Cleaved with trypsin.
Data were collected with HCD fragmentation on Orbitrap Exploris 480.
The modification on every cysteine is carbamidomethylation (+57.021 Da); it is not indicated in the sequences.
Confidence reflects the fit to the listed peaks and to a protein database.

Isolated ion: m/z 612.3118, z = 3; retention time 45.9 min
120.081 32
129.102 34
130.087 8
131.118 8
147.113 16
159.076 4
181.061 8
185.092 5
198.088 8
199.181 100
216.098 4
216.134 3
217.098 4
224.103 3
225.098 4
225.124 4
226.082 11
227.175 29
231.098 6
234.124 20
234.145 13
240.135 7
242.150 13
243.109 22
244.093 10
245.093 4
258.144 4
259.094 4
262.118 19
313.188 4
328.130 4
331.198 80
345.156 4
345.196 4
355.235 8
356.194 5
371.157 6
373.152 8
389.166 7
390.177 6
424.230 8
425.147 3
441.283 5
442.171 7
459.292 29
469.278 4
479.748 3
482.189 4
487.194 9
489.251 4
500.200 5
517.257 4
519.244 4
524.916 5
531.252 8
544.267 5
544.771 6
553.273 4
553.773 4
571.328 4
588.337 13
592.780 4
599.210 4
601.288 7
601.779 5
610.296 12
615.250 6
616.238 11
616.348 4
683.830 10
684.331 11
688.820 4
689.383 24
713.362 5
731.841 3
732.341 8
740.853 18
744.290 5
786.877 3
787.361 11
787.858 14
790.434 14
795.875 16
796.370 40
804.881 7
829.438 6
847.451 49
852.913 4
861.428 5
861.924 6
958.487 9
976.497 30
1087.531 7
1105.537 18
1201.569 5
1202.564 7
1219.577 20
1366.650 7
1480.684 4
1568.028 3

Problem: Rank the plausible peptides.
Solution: LLQNFNEEGTTEKPSK
Posterior probability: 99%

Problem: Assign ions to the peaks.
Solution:
- a2, 199.181
- y3, 331.198
- y8, 847.451
- y14-NH3^2, 796.370
- y1-H2O, 129.102
- immonium F, 120.081
- y9, 976.497
- b2, 227.175
- y4, 459.292
- y6, 689.383
- internal-QN, 243.109
- y11, 1219.577
- internal-NF-CO, 234.124
- internal-NF, 262.118
- y13^2, 740.853
- y10, 1105.537
- y1, 147.113
- y14-H2O^2, 795.875
- y7, 790.434
- y2, 234.145
- internal-LQ, 242.150
- y5, 588.337
- y11^2, 610.296
- internal-NE-H2O, 226.082
- y12^2 M+1, 684.331
- internal-NE, 244.093
- y12^2, 683.830
- y9-H2O, 958.487
- y13-NH3^2, 732.341
- y8^2, 424.230
- y1-NH3, 130.087
- b3, 355.235
- y11-H2O^2, 601.288
- internal-EGTT, 389.166
- y10-H2O, 1087.531
- y12, 1366.650
- y14^2, 804.881
- y11-NH3, 1202.564
- internal-EK-H2O, 240.135
- y10-H2O^2 M+1, 544.771
- y15^2 M+1, 861.924
- y8-H2O, 829.438
- internal-TE, 231.098
- internal-QNF, 390.177
- internal-PS, 185.092
- y11-NH3^2, 601.779
- y10-H2O^2, 544.267
- y4-H2O, 441.283
- b6-NH3, 713.362
- y11-H2O, 1201.569
- y15^2, 861.428
- internal-LQN, 356.194
- y13, 1480.684
- y6^2, 345.196
- internal-NE-CO, 216.098
- b4, 469.278
- y15-NH3^2, 852.913
- y3-H2O, 313.188
- internal-EE, 259.094
- y10^2 M+1, 553.773
- internal-EK, 258.144
- internal-GT, 159.076
- b5, 616.348
- y10^2, 553.273
- y13-H2O^2, 731.841
- y9-H2O^2, 479.748
- y2-H2O, 216.134

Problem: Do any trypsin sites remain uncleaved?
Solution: No, none.

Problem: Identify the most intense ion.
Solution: Assignment for m/z 199.181: a2, i.e. the first 2 residues (LL), charge 1+, minus CO.

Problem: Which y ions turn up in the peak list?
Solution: y1, y2, y3, y4, y5, y6, y7, y8, y9, y10, y11, y12, y13, y14 and y15.